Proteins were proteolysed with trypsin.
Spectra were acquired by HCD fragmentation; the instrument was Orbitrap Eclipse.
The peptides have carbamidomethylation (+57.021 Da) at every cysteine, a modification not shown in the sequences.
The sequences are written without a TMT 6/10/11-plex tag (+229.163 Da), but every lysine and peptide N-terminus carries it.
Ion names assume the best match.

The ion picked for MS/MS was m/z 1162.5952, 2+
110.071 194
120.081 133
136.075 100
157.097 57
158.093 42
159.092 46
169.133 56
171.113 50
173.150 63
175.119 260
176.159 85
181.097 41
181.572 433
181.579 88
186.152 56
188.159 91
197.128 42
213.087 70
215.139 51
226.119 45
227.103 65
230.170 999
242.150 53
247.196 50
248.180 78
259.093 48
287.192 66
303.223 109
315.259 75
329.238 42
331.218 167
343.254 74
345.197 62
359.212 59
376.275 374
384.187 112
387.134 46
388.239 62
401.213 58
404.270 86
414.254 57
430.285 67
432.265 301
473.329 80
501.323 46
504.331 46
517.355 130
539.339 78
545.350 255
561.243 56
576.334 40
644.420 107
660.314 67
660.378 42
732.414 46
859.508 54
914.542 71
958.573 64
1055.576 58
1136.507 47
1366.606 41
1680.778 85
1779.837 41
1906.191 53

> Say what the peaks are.
* 175.119 = y1
* 401.213 = y3
* 561.243 = y4
* 660.314 = y5
* 1136.507 = y9
* 1366.606 = y11
* 1680.778 = y15
* 1779.837 = y16
* 331.218 = b1
* 432.265 = b2
* 545.350 = b3
* 644.420 = b4
* 859.508 = b7
* 958.573 = b8
* 158.093 = y1-NH3
* 384.187 = y3-NH3
* 414.254 = b2-H2O
* 303.223 = a1
* 404.270 = a2
* 517.355 = a3
* 387.134 = internal-CPE
* 120.081 = immonium F
* 230.170 = intact tag

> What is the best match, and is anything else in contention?
1) TTLVAGSVVMAFEEVCPER [0.99]

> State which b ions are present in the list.
b1, b2, b3, b4, b7 and b8.

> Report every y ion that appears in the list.
y1, y3, y4, y5, y9, y11, y15 and y16.

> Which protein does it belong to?
AP-3 complex subunit beta-2 (Ap3b2, Q9JME5), residues 195 to 213.

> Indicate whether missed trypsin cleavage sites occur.
Zero missed sites.